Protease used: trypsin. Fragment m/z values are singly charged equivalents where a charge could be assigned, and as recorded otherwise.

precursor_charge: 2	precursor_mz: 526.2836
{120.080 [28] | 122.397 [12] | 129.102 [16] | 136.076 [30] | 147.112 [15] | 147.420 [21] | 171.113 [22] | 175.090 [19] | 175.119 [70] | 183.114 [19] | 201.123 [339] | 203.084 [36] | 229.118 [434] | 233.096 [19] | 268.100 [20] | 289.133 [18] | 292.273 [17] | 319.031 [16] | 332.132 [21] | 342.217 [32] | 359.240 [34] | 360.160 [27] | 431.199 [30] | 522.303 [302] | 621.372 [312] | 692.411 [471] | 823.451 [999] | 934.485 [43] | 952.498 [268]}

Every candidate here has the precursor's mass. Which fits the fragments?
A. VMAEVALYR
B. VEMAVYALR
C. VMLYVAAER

Choice B, VEMAVYALR.

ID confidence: 0.99
Labelled peaks: 823.451 [y(7)], 692.411 [y(6)], 229.118 [b(2)], 201.123 [a(2)], 621.372 [y(5)], 522.303 [y(4)], 952.498 [y(8)], 175.119 [y(1)], 934.485 [y(8)-H2O], 203.084 [MA internal], 359.240 [y(3)], 342.217 [y(3)-NH3], 431.199 [b(4)], 136.076 [immonium Y], 360.160 [b(3)], 171.113 [AV internal], 175.090 [MA-CO internal]